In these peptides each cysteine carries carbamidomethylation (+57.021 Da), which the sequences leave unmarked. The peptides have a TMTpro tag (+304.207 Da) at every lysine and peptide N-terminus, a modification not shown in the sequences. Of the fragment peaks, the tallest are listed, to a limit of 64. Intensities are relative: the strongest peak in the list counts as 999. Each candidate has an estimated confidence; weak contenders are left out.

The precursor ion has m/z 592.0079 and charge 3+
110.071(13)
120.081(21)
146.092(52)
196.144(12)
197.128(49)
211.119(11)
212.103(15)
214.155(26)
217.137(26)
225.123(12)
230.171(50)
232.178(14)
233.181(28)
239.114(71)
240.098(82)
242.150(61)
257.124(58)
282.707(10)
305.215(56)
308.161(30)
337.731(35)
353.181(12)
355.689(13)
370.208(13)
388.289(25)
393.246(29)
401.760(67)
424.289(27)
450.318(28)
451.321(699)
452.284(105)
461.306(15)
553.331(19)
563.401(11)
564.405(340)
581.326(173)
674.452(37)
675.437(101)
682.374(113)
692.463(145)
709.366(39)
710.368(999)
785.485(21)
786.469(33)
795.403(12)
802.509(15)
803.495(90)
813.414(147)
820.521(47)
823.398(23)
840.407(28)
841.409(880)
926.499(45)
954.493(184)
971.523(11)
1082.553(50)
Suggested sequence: FEEMIQQIK
Assignment confidence: confident
Modified residues: only the fixed ones
Calculated mass: 1772.9992 Da
Bond coverage: 8 of 8
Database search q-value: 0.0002
Neutral mass: 1773.002 Da
Order not shown by the fragments: none
Peaks accounted for:
120.081,F immonium
214.155,internal IQ-CO
242.150,internal IQ
257.124,internal QQ
282.707,y2++
305.215,intact tag
370.208,internal IQQ
424.289,a1
451.321,y1
452.284,b1
553.331,a2
564.405,y2
581.326,b2
674.452,y3-H2O
675.437,y3-NH3
682.374,a3
692.463,y3
710.368,b3
802.509,y4-H2O
803.495,y4-NH3
813.414,a4
820.521,y4
823.398,b4-H2O
841.409,b4
926.499,a5
954.493,b5
1082.553,b6

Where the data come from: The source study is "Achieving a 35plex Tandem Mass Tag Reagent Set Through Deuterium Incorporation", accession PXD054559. The sample is from Homo sapiens. Experimental condition: material: cells. The digestion used trypsin. Fragmentation type: HCD.